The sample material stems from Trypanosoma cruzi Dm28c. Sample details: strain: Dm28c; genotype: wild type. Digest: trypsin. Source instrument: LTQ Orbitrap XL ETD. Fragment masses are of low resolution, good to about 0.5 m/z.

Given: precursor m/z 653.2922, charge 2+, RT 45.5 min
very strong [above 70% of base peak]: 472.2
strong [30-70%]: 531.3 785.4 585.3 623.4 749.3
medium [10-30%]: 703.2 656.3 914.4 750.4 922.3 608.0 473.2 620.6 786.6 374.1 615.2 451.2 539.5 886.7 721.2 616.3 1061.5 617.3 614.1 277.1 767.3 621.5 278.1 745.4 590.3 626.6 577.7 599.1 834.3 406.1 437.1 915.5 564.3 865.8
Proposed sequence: EDFEEAIGHMK
Chance of being right: 0.99
Elemental formula: C56H84N14O20S
Monoisotopic mass: 1304.5707 Da
Mass error: -0.7 ppm
Explained intensity: 53%
Protein match: pyruvate, phosphate dikinase (TCDM_00696, V5BBD4)
Protein positions: 156-166
Species: Trypanosoma cruzi
Peaks accounted for: 278.1 = y(2); 472.2 = y(4); 585.3 = y(5); 656.3 = y(6); 785.4 = y(7); 914.4 = y(8); 1061.5 = y(9); 531.3 = y(9)++; 721.2 = b(6); 834.3 = b(7); 767.3 = y(7)-H2O; 374.1 = b(3)-H2O; 703.2 = b(6)-H2O; 473.2 = y(4) isotope; 786.6 = y(7) isotope; 915.5 = y(8) isotope